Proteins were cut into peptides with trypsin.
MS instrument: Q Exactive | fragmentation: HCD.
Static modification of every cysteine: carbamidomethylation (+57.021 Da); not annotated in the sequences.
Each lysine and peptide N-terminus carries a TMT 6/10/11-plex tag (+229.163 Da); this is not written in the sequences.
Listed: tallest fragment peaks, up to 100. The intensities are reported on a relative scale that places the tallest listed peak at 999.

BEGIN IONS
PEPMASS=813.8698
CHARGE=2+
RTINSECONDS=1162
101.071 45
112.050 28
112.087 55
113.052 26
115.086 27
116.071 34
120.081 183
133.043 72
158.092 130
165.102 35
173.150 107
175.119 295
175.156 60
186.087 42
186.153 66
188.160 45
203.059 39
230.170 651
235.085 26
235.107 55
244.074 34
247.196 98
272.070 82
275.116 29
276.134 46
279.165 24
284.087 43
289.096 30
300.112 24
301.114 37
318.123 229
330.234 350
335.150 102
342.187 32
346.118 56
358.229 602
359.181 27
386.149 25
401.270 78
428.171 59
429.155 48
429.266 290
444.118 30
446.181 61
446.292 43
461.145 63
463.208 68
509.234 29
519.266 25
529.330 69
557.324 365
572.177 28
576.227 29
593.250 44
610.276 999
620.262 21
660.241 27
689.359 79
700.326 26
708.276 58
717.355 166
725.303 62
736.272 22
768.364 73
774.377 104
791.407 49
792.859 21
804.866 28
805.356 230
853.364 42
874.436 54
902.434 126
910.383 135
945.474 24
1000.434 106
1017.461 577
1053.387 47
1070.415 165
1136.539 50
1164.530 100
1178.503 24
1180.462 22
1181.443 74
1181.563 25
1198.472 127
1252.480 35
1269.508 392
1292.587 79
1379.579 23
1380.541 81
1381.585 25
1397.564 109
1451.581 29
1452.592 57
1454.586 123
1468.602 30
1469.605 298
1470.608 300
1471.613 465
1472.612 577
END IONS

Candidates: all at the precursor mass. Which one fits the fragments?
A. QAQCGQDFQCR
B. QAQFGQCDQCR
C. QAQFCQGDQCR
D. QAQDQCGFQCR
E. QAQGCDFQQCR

Option A. The b and y ion matches total 19 for A, 12 for B, 12 for C, 14 for D and 14 for E.

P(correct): 99%
Labelled peaks: 101.071: imm Q, 112.087: imm R-NH3, 120.081: imm F, 133.043: imm C(cam), 158.092: y1-NH3, 175.119: y1, 186.087: int GQ, 230.170: tag ion, 276.134: int FQ, 289.096: int QC, 301.114: int GQD, 318.123: y2-NH3, 330.234: a1, 335.150: y2, 346.118: int QCG, 358.229: b1, 401.270: a2, 429.266: b2, 446.181: y3-NH3, 461.145: int CGQD, 463.208: y3, 529.330: a3, 557.324: b3, 593.250: y4-NH3, 610.276: y4, 689.359: a4, 700.326: b4-NH3, 708.276: y5-NH3, 717.355: b4, 725.303: y5, 774.377: b5, 804.866: prec-H2O^2, 805.356: prec-NH3^2, 853.364: y6, 874.436: a6, 902.434: b6, 910.383: y7, 1000.434: b7-NH3, 1017.461: b7, 1053.387: y8-NH3, 1070.415: y8, 1136.539: a8, 1164.530: b8, 1180.462: y9-H2O, 1181.443: y9-NH3, 1198.472: y9, 1252.480: y10-NH3, 1269.508: y10, 1292.587: b9